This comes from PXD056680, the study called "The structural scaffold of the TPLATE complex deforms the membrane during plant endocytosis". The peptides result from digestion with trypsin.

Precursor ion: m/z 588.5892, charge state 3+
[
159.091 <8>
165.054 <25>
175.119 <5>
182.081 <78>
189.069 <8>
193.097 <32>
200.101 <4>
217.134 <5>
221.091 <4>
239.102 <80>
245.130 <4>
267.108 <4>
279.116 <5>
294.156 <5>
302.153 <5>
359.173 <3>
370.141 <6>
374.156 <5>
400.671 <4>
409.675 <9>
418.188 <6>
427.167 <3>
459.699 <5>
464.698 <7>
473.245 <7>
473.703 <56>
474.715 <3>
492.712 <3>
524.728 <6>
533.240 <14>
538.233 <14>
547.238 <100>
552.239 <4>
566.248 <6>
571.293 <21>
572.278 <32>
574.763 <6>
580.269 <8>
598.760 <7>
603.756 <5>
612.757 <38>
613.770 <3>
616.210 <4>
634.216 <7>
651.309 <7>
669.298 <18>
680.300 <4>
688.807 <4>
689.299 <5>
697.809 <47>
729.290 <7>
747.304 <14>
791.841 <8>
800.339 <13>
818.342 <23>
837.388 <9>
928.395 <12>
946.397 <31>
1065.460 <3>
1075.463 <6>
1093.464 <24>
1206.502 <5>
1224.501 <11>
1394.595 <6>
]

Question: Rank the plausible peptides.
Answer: EHHDDLAQFMLGMGY - very high, 99%

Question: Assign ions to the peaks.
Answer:
y1	182.081
y2	239.102
y3	370.141
y4	427.167
b2	267.108
b5	634.216
b6	747.304
b6^2+	374.156
b7	818.342
b7^2+	409.675
b8	946.397
b8^2+	473.703
b9	1093.464
b9^2+	547.238
b10	1224.501
b10^2+	612.757
b11^2+	669.298
b12^2+	697.809
b14^2+	791.841
y2-H2O	221.091
b5-H2O	616.210
b6-H2O	729.290
b7-H2O	800.339
b7-H2O^2+	400.671
b8-H2O	928.395
b8-H2O^2+	464.698
b9-H2O	1075.463
b9-H2O^2+	538.233
b10-H2O	1206.502
b10-H2O^2+	603.756
b12-H2O^2+	688.807
b12-NH3^2+	689.299
int GM	189.069
int AQ	200.101
int ML	245.130
int FM	279.116
int MLG	302.153
int LGMG	359.173

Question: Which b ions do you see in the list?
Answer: b2, b5, b6, b7, b8, b9, b10, b11, b12 and b14.

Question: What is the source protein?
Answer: Transducin/WD40 repeat-like superfamily protein (TWD40-2, F4KIH8), residues 923 to 937; number of other genes with the same peptide: 6.